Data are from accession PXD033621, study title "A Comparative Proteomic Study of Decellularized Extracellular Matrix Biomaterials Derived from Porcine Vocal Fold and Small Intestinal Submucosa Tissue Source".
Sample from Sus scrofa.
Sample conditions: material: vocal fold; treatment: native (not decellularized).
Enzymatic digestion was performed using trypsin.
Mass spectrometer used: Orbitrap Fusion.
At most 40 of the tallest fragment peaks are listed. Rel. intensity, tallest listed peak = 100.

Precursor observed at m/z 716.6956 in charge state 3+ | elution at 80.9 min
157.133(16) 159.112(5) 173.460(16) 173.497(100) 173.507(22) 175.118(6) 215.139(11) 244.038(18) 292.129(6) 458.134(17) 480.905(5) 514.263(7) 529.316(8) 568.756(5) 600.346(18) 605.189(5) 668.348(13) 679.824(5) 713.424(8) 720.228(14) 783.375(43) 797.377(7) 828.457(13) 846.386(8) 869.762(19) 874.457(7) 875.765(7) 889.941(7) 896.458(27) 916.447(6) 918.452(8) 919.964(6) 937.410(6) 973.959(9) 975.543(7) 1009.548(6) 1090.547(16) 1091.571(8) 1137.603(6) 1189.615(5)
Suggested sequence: ALQGYSVEYQLLN[Deamidated]GGELHR
Chance of being right: 0.90
Alternatives: none
Observed mass: 2147.065 Da
Peak assignments:
a2	157.133
y1	175.118
y6	668.348
y7	783.375
y15++	889.941
y8	896.458
y16++	918.452
y17-NH3++	973.959
y9	1009.548
y10	1137.603